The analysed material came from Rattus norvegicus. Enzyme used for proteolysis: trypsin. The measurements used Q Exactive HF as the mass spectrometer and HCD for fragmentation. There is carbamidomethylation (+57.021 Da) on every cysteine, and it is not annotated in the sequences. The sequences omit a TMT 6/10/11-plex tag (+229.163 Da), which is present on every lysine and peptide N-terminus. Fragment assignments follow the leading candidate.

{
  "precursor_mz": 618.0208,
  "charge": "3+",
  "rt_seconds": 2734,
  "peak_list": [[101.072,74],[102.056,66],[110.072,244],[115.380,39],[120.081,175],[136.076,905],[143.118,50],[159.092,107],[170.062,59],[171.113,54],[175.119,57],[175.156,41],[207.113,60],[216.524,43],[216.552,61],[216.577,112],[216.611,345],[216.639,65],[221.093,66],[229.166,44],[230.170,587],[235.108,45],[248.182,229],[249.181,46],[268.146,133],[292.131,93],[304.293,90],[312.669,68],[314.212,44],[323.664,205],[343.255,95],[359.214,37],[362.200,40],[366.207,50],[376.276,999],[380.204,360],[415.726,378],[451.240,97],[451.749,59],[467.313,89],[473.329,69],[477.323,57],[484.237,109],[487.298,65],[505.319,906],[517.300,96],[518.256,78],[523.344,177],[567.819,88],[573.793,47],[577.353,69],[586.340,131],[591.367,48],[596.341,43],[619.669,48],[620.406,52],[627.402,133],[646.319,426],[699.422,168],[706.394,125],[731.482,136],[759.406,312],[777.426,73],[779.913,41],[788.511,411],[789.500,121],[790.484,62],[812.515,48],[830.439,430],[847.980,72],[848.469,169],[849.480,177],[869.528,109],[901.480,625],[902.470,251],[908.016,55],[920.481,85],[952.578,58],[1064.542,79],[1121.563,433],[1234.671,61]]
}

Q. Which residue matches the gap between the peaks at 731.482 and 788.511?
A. The difference is 57.029, which corresponds to glycine (G), residue mass 57.021.

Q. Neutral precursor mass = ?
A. 1851.041 Da, where the mass equals 3 times (m/z − 1.00728).

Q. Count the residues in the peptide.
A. Its length is 12 residues.

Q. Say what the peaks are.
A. 101.072 immonium Q; 102.056 immonium E; 136.076 immonium Y; 143.118 internal GI-CO; 171.113 internal GI; 207.113 internal AY-CO; 221.093 internal YG; 230.170 tag ion; 235.108 internal AY; 292.131 internal AYG; 376.276 y1; 505.319 y2; 518.256 b2; 646.319 b3; 731.482 y4; 759.406 b4; 788.511 y5; 830.439 b5; 901.480 b6; 1064.542 b7; 1121.563 b8

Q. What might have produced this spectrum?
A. CQQLAAYGILEK
Reliability: almost certain, 99%
Other contenders: -

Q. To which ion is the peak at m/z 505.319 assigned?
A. m/z 505.319 is due to y2, that is, the last 2 residues (EK), charge 1+.

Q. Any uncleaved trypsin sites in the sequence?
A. None were missed.

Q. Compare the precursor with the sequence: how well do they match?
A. Theoretical m/z 618.0183; mass error +4.1 ppm.

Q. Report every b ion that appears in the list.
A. b2, b3, b4, b5, b6, b7 and b8.